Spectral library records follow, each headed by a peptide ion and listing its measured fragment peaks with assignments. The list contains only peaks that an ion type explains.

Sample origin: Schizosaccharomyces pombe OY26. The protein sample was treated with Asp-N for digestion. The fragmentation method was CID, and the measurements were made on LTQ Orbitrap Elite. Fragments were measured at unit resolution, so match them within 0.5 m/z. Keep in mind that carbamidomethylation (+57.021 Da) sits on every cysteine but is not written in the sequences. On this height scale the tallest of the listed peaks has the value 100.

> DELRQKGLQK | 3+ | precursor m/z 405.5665
485.99 100 [y8^2]
367.31 77 [y9^3]
445.23 39 [y4]
245.02 22 [b2]
429.25 18 [y7^2]
446.22 14 [y4 M+1]
514.39 8 [b4]
Certainty: 99%